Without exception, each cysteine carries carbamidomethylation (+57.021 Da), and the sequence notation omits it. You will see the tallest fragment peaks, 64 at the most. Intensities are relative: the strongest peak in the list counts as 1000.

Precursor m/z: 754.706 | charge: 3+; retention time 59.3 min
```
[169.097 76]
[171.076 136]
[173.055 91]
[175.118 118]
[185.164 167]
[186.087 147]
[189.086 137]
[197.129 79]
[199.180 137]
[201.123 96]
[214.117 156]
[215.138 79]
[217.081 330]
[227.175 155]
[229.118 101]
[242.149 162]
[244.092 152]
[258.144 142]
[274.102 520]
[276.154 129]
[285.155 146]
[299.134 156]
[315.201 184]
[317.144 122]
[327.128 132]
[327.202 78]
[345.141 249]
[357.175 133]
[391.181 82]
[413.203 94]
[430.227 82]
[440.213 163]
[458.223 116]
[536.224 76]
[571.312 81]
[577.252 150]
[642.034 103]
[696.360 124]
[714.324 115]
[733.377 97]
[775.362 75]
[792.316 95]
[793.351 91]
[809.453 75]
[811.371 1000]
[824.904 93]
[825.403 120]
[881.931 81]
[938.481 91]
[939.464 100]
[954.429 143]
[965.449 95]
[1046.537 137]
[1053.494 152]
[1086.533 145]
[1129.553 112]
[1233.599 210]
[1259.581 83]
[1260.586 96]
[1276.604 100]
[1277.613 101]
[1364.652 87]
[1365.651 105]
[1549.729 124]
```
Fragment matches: nothing assigned
Suggested sequence: unassigned

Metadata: Sample from Canis lupus lupus. Experimental condition: material: periodontal ligament stem cells. Protease for the digest: trypsin. For these measurements the instrument was Q Exactive.